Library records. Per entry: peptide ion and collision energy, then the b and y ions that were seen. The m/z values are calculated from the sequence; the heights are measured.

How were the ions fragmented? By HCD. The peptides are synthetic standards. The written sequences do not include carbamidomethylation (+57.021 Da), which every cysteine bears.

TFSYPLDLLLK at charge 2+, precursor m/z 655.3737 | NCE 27
- 147.113 ... 2 y(1)
- 249.123 ... 50 b(2)
- 260.197 ... 3 y(2)
- 336.155 ... 22 b(3)
- 373.281 ... 3 y(3)
- 406.268 ... 14 y(7)^2
- 486.365 ... 5 y(4)
- 487.800 ... 5 y(8)^2
- 499.219 ... 2 b(4)
- 601.392 ... 3 y(5)
- 604.850 ... 1 y(10)^2
- 714.476 ... 4 y(6)
- 811.529 ... 100 y(7)
- 974.592 ... 21 y(8)
- 1061.624 ... 98 y(9)

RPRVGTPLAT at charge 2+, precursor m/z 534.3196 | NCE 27
- 120.066 ... 15 y(1)
- 191.103 ... 11 y(2)
- 254.161 ... 17 b(2)
- 334.204 ... 10 b(6)^2
- 382.730 ... 1 b(7)^2
- 401.239 ... 11 y(4)
- 410.262 ... 4 b(3)
- 439.272 ... 33 b(8)^2
- 474.791 ... 100 b(9)^2
- 509.331 ... 2 b(4)
- 658.377 ... 2 y(7)
- 814.478 ... 14 y(8)
- 877.537 ... 3 b(8)
- 911.531 ... 17 y(9)

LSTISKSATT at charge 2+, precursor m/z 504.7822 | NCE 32
- 120.066 ... 31 y(1)
- 201.123 ... 33 b(2)
- 221.113 ... 12 y(2)
- 302.171 ... 8 b(3)
- 502.287 ... 3 b(5)
- 507.277 ... 20 y(5)
- 594.309 ... 100 y(6)
- 707.393 ... 33 y(7)
- 788.451 ... 3 b(8)
- 808.441 ... 34 y(8)
- 889.499 ... 4 b(9)
- 895.473 ... 29 y(9)

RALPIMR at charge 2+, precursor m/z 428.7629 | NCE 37
- 175.119 ... 100 y(1)
- 219.645 ... 8 b(4)^2
- 228.146 ... 4 b(2)
- 258.652 ... 5 y(4)^2
- 306.159 ... 6 y(2)
- 341.230 ... 52 b(3)
- 419.243 ... 3 y(3)
- 438.282 ... 6 b(4)
- 516.296 ... 47 y(4)
- 551.366 ... 40 b(5)
- 629.380 ... 22 y(5)
- 682.407 ... 10 b(6)
- 700.417 ... 37 y(6)

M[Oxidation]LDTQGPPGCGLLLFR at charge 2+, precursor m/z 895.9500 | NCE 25
- 175.119 ... 12 y(1)
- 261.127 ... 23 b(2)
- 322.187 ... 21 y(2)
- 376.154 ... 19 b(3)
- 435.271 ... 19 y(3)
- 477.201 ... 19 b(4)
- 548.355 ... 12 y(4)
- 565.313 ... 24 y(10)^2
- 593.824 ... 5 y(11)^2
- 605.260 ... 23 b(5)
- 657.853 ... 3 y(12)^2
- 661.440 ... 2 y(5)
- 662.281 ... 32 b(6)
- 708.377 ... 5 y(13)^2
- 718.461 ... 13 y(6)
- 759.334 ... 3 b(7)
- 765.890 ... 3 y(14)^2
- 822.432 ... 1 y(15)^2
- 878.492 ... 3 y(7)
- 913.408 ... 1 b(9)
- 935.513 ... 6 y(8)
- 1032.566 ... 17 y(9)
- 1073.439 ... 3 b(10)
- 1129.619 ... 82 y(10)
- 1186.640 ... 100 y(11)
- 1243.545 ... 3 b(12)
- 1314.699 ... 19 y(12)
- 1356.629 ... 5 b(13)
- 1415.746 ... 13 y(13)
- 1469.713 ... 5 b(14)
- 1530.773 ... 11 y(14)
- 1616.781 ... 3 b(15)

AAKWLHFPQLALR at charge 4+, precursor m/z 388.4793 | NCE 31
- 143.081 ... 7 b(2)
- 175.119 ... 46 y(1)
- 180.124 ... 3 y(3)^2
- 271.176 ... 15 b(3)
- 288.203 ... 69 y(2)
- 354.203 ... 29 b(6)^2
- 359.240 ... 100 y(3)
- 427.737 ... 23 b(7)^2
- 457.256 ... 4 b(4)
- 472.324 ... 30 y(4)
- 476.264 ... 5 b(8)^2
- 540.293 ... 9 b(9)^2
- 570.340 ... 4 b(5)
- 707.399 ... 20 b(6)
- 854.467 ... 21 b(7)

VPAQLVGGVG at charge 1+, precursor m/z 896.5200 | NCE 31
- 197.128 ... 12 b(2)
- 268.166 ... 7 b(3)
- 396.224 ... 43 b(4)
- 501.303 ... 5 y(6)
- 509.308 ... 100 b(5)
- 608.377 ... 31 b(6)
- 629.362 ... 4 y(7)
- 665.398 ... 10 b(7)
- 722.420 ... 26 b(8)
- 797.452 ... 6 y(9)
- 821.488 ... 17 b(9)

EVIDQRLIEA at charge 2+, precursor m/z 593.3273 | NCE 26
- 229.118 ... 60 b(2)
- 342.202 ... 8 b(3)
- 365.216 ... 6 y(6)^2
- 422.730 ... 9 y(7)^2
- 457.229 ... 3 b(4)
- 479.272 ... 25 y(8)^2
- 585.288 ... 6 b(5)
- 601.367 ... 42 y(5)
- 729.425 ... 30 y(6)
- 844.452 ... 100 y(7)
- 957.536 ... 77 y(8)

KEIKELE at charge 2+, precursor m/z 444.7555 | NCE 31
- 148.060 ... 100 y(1)
- 258.145 ... 14 b(2)
- 261.145 ... 31 y(2)
- 314.687 ... 10 b(5)^2
- 371.229 ... 75 b(3)
- 518.282 ... 45 y(4)
- 628.366 ... 24 b(5)
- 631.366 ... 47 y(5)
- 741.451 ... 12 b(6)
- 760.409 ... 43 y(6)